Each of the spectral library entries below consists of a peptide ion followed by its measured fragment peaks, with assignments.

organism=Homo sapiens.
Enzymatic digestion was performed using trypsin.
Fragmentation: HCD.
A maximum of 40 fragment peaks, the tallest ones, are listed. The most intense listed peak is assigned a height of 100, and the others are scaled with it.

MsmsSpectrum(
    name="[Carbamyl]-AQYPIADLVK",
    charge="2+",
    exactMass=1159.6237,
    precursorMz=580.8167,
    masses=np.array([120.08, 129.10, 130.09, 132.08, 136.08, 143.12, 147.11, 157.10, 175.12, 183.08, 183.15, 197.13, 200.10, 201.12, 211.14, 215.11, 215.14, 226.08, 229.12, 243.11, 243.13, 244.09, 244.16, 246.18, 247.11, 264.13, 282.18, 301.11, 378.24, 397.21, 406.17, 474.29, 482.29, 510.29, 545.33, 595.30, 609.36, 658.41, 755.46, 918.53]),
    heights=np.array([49, 27, 12, 9, 28, 5, 20, 12, 25, 8, 9, 10, 36, 11, 5, 7, 5, 8, 5, 57, 4, 4, 5, 4, 8, 8, 11, 5, 22, 31, 9, 5, 9, 18, 19, 9, 12, 9, 100, 27]),
    assignment=["", "y1-H2O", "y1-NH3", "", "imm Y", "", "y1", "", "", "", "int. PI-CO", "", "", "int. DL-CO", "int. PI", "a2", "", "b2-NH3", "int. DL", "b2", "", "", "", "y2", "", "", "int. PIA", "", "y7^2+", "int. PIAD", "b3", "y4", "", "int. PIADL", "y5", "", "int. PIADLV", "y6", "y7", "y8"]
)
Conf.: 0.99